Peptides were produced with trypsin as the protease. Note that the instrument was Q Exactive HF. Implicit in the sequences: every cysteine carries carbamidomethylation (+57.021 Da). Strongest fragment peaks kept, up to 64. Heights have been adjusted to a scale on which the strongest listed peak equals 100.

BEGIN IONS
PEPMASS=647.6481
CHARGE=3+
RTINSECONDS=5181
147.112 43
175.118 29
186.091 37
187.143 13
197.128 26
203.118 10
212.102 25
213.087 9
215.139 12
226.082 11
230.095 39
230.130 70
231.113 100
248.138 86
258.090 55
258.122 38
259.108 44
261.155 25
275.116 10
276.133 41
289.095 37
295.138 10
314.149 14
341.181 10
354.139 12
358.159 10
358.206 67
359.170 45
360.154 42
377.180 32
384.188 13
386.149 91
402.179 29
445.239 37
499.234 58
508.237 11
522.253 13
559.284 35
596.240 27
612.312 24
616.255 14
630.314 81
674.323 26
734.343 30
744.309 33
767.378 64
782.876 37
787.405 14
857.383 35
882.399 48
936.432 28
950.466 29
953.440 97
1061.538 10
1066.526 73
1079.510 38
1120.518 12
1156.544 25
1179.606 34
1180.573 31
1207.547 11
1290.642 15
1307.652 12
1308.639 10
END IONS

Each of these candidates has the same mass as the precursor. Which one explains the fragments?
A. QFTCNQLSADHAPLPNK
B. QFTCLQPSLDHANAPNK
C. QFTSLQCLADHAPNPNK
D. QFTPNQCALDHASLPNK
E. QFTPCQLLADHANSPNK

E, sequence QFTPCQLLADHANSPNK. Count of matched b and y ions: 6 for A, 7 for B, 6 for C, 7 for D and 17 for E.

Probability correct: 99%
Annotation: 147.112 y1, 212.102 PN internal, 230.095 PC-CO internal, 248.138 a2, 258.090 PC internal, 258.122 b2-H2O, 259.108 b2-NH3, 261.155 y2, 276.133 b2, 289.095 CQ internal, 341.181 y3-NH3, 358.206 y3, 359.170 b3-H2O, 360.154 b3-NH3, 377.180 b3, 384.188 y7++, 386.149 PCQ internal, 402.179 CQL internal, 445.239 y4, 499.234 PCQL internal, 522.253 y14+++, 559.284 y5, 612.312 y6-H2O, 616.255 b5-H2O, 630.314 y6, 734.343 y13++, 744.309 b6-H2O, 767.378 y7, 782.876 y14++, 857.383 b7-H2O, 882.399 y8, 936.432 y9-NH3, 953.440 y9, 1066.526 y10, 1156.544 b10-H2O, 1179.606 y11, 1290.642 y12-NH3, 1307.652 y12